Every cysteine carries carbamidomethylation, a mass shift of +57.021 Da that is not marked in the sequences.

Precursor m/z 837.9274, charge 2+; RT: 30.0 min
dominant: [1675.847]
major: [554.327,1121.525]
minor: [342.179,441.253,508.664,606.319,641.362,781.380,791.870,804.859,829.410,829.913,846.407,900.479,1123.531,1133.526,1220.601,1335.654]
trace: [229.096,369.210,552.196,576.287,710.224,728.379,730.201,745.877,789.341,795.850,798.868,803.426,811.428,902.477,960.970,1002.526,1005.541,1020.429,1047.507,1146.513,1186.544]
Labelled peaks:
342.18 int(AGVN)
554.33 b6
641.36 b7
728.38 b8
745.88 y16(2+)
781.38 y17(2+)
811.43 b9-H2O
829.41 prec-NH3(2+)
829.91 prec-NH3(2+)+i
846.41 y9
900.48 b10
1121.53 y12
1220.60 y13
Putative peptide: IAGVNVSSTATGPNGSSR (confidence 0.90)
Error: +4.2 ppm
Share of listed intensity explained: 36%
Backbone bonds with an ion: 8 of 17
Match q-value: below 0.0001

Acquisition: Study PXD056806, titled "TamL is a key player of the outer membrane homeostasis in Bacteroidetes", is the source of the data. In terms of species, the sample is from Flavobacterium johnsoniae. The sample: medium: CYE medium. The digestion used trypsin. Mass spectrometer used: timsTOF Pro.